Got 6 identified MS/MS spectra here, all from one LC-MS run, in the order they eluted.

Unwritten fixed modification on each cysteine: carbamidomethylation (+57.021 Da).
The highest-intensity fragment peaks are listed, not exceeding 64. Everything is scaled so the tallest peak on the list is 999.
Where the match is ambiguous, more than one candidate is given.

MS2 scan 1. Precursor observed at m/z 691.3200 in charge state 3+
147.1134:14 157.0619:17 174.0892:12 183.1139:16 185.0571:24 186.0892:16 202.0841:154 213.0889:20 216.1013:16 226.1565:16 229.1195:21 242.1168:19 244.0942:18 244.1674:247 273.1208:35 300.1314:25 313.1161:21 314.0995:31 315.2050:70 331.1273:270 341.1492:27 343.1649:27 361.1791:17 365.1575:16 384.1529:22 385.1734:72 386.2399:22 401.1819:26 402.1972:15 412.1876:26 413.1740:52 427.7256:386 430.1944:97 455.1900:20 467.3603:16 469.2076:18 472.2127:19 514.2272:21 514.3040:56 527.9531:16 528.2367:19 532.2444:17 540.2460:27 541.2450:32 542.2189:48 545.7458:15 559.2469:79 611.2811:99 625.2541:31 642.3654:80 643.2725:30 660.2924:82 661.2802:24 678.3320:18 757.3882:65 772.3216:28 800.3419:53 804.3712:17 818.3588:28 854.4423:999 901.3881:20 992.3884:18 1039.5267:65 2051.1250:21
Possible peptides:
* SNEVETSATNGQPDQQAAPK, 90%
Modifications: none
Calculated monoisotopic mass: 2070.9454 Da
Intensity explained: 86%
Matched peaks: 147.1134 [y1], 174.0892 [a2], 185.0571 [b2-NH3], 186.0892 [GQ internal], 202.0841 [b2], 213.0889 [PD internal], 216.1013 [TN internal], 226.1565 [y2-H2O], 229.1195 [EV internal], 244.0942 [NE internal], 244.1674 [y2], 273.1208 [TNG internal], 300.1314 [NGQ internal], 313.1161 [b3-H2O], 314.0995 [b3-NH3], 315.2050 [y3], 331.1273 [b3], 341.1492 [QPD internal], 343.1649 [NEV internal], 386.2399 [y4], 401.1819 [TNGQ internal], 412.1876 [b4-H2O], 413.1740 [b4-NH3], 427.7256 [y8²⁺], 430.1944 [b4], 469.2076 [QPDQ internal], 514.3040 [y5], 540.2460 [PDQQA internal], 542.2189 [b5-NH3], 559.2469 [b5], 611.2811 [PDQQAA internal], 642.3654 [y6], 660.2924 [b6], 757.3882 [y7], 800.3419 [b8-H2O], 818.3588 [b8], 854.4423 [y8], 901.3881 [b9-H2O], 1039.5267 [y10]

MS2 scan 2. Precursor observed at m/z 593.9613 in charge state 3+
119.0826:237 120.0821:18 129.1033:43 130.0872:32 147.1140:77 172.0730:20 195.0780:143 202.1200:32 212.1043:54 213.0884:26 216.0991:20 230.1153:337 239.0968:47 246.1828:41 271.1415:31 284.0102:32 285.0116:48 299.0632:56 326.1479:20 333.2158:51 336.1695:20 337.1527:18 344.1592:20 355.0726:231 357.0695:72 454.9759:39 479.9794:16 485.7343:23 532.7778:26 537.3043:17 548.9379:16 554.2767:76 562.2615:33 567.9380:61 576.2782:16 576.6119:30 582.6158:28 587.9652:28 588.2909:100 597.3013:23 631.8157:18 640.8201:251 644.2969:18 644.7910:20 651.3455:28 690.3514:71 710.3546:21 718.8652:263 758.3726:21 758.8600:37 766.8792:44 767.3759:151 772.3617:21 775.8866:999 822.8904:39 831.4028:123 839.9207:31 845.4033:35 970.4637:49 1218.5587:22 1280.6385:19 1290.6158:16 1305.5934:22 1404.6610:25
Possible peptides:
* TQNGVSEREQNGFSVK, 99%
Modifications: none
Calculated monoisotopic mass: 1778.8547 Da
Intensity explained: 66%
Matched peaks: 120.0821 [imm(F)], 129.1033 [y1-H2O], 130.0872 [y1-NH3], 147.1140 [y1], 172.0730 [NG internal], 202.1200 [a2], 212.1043 [b2-H2O], 213.0884 [b2-NH3], 230.1153 [b2], 246.1828 [y2], 271.1415 [NGV internal], 326.1479 [b3-H2O], 333.2158 [y3], 344.1592 [b3], 532.7778 [y9²⁺], 537.3043 [y5], 587.9652 [parent-H2O³⁺], 588.2909 [parent-NH3³⁺], 597.3013 [y10²⁺], 631.8157 [y11-H2O²⁺], 640.8201 [y11²⁺], 651.3455 [y6], 690.3514 [y12²⁺], 710.3546 [y13-NH3²⁺], 718.8652 [y13²⁺], 766.8792 [y14-H2O²⁺], 767.3759 [y14-NH3²⁺], 775.8866 [y14²⁺], 831.4028 [y15-NH3²⁺], 839.9207 [y15²⁺], 1280.6385 [y11]

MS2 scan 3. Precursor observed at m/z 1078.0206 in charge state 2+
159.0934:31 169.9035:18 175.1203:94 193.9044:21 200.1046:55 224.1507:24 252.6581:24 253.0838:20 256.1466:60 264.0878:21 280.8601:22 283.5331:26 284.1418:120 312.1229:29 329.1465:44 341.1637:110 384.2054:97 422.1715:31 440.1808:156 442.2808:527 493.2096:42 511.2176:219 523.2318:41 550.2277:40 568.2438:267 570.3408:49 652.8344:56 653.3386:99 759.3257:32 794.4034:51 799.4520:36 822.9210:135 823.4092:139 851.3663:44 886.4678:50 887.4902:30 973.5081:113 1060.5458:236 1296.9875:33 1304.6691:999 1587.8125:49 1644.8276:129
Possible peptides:
* (pyro)-QEAQAGPWPFSSSQTQPAVR, 99%
Modifications: cyclisation to pyroglutamate on the N-terminus
Calculated monoisotopic mass: 2154.0130 Da
Intensity explained: 85%
Matched peaks: 159.0934 [imm(W)], 175.1203 [y1], 200.1046 [AQ internal], 256.1466 [PW-CO internal], 284.1418 [PW internal], 312.1229 [b3], 329.1465 [EAQ internal], 341.1637 [GPW internal], 422.1715 [b4-H2O], 440.1808 [b4], 442.2808 [y4], 493.2096 [b5-H2O], 511.2176 [b5], 550.2277 [b6-H2O], 568.2438 [b6], 570.3408 [y5], 652.8344 [y12²⁺], 794.4034 [y14²⁺], 799.4520 [y7], 822.9210 [y15²⁺], 851.3663 [b8], 886.4678 [y8], 973.5081 [y9], 1060.5458 [y10], 1304.6691 [y12], 1587.8125 [y14], 1644.8276 [y15]

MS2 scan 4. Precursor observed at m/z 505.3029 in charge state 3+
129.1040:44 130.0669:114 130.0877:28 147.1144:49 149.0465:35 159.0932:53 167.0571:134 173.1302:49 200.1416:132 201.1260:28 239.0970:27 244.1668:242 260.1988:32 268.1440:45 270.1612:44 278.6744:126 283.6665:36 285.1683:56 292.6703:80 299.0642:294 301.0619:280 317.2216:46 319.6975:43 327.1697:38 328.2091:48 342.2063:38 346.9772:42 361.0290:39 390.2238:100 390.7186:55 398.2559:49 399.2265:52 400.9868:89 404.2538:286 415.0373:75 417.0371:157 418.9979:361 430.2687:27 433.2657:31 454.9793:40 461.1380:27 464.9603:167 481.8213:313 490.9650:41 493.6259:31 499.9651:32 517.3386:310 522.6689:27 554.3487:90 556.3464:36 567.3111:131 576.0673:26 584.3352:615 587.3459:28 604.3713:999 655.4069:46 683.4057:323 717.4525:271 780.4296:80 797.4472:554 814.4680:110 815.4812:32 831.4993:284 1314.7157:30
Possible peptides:
* QRIWVNISLSGIK, 99%
Modifications: none
Calculated monoisotopic mass: 1512.8776 Da
Intensity explained: 60%
Matched peaks: 129.1040 [y1-H2O], 130.0877 [y1-NH3], 147.1144 [y1], 159.0932 [imm(W)], 173.1302 [IS-CO internal], 201.1260 [IS internal], 260.1988 [y2], 268.1440 [b2-NH3], 283.6665 [b4-H2O²⁺], 285.1683 [b2], 292.6703 [b4²⁺], 317.2216 [y3], 342.2063 [b5²⁺], 390.2238 [b6-H2O²⁺], 390.7186 [b6-NH3²⁺], 398.2559 [b3], 399.2265 [b6²⁺], 404.2538 [y4], 517.3386 [y5], 567.3111 [b4-NH3], 584.3352 [b4], 587.3459 [y6-NH3], 604.3713 [y6], 655.4069 [a5], 683.4057 [b5], 717.4525 [y7], 780.4296 [b6-NH3], 797.4472 [b6], 814.4680 [y8-NH3], 831.4993 [y8]

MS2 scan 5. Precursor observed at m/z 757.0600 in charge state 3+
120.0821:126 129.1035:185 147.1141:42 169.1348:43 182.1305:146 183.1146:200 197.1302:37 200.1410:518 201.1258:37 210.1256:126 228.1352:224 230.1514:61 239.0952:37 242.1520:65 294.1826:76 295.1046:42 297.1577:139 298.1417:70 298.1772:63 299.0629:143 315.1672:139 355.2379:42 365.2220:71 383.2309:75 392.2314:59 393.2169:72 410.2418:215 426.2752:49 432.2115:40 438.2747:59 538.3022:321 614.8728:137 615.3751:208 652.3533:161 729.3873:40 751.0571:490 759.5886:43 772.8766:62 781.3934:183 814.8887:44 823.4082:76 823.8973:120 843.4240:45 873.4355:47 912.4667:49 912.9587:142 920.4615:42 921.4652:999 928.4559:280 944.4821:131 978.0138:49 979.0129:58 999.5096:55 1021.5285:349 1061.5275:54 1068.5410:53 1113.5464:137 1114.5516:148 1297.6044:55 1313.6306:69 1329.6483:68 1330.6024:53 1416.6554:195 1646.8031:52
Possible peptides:
* QVSLPVTKSTDNAFENPFFK, 99%
Modifications: none
Calculated monoisotopic mass: 2268.1426 Da
Intensity explained: 75%
Matched peaks: 120.0821 [imm(F)], 129.1035 [y1-H2O], 147.1141 [y1], 169.1348 [PV-CO internal], 183.1146 [SL-H2O internal], 197.1302 [PV internal], 200.1410 [a2], 201.1258 [SL internal], 210.1256 [b2-H2O], 228.1352 [b2], 230.1514 [TK internal], 294.1826 [y2], 297.1577 [b3-H2O], 298.1417 [b3-NH3], 298.1772 [SLP internal], 315.1672 [b3], 410.2418 [b4-H2O], 426.2752 [PVTK internal], 432.2115 [KSTD internal], 538.3022 [y4], 652.3533 [y5], 751.0571 [parent-H2O³⁺], 772.8766 [y13²⁺], 781.3934 [y6], 814.8887 [y14-NH3²⁺], 823.4082 [y14²⁺], 912.4667 [y16-H2O²⁺], 912.9587 [y16-NH3²⁺], 921.4652 [y16²⁺], 928.4559 [y7], 978.0138 [y17²⁺], 999.5096 [y8], 1021.5285 [y18²⁺], 1113.5464 [y9], 1114.5516 [y9 M+1], 1329.6483 [y11], 1416.6554 [y12]

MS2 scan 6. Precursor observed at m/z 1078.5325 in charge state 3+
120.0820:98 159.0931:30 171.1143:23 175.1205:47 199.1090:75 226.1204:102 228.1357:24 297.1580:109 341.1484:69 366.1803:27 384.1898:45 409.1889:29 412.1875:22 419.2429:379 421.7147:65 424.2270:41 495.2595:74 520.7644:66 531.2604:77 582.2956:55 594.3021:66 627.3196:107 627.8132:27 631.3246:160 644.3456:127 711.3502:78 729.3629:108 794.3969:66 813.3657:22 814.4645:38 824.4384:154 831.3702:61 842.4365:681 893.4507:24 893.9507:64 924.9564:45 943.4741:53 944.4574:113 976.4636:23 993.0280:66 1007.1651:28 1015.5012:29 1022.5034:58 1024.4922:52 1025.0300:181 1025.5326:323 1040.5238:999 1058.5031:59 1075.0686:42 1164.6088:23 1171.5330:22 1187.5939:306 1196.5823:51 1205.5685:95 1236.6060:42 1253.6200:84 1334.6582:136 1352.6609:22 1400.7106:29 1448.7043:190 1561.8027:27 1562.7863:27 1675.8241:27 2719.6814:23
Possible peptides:
* PTPQASFLPENAFSANLNFFPTPNPDPFR, 99%
Modifications: none
Calculated monoisotopic mass: 3232.5618 Da
Intensity explained: 74%
Matched peaks: 120.0820 [imm(F)], 171.1143 [a2], 175.1205 [y1], 199.1090 [b2], 226.1204 [PQ internal], 228.1357 [NL internal], 297.1580 [PQA internal], 341.1484 [PEN internal], 384.1898 [PQAS internal], 409.1889 [NFF internal], 412.1875 [PENA internal], 419.2429 [y3], 421.7147 [y7²⁺], 424.2270 [b4], 495.2595 [b5], 520.7644 [y9²⁺], 531.2604 [PQASF internal], 582.2956 [b6], 594.3021 [y10²⁺], 631.3246 [y5], 644.3456 [PQASFL internal], 711.3502 [b7-H2O], 729.3629 [b7], 824.4384 [b8-H2O], 842.4365 [b8], 943.4741 [y8], 1022.5034 [y9-H2O], 1040.5238 [y9], 1187.5939 [y10], 1196.5823 [y21²⁺], 1236.6060 [b12-NH3], 1253.6200 [b12], 1334.6582 [y11], 1400.7106 [b13], 1448.7043 [y12], 1561.8027 [y13], 1675.8241 [y14]

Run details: Sample: Homo sapiens. The enzyme used for digestion was trypsin. The technique used to fragment the peptides was HCD.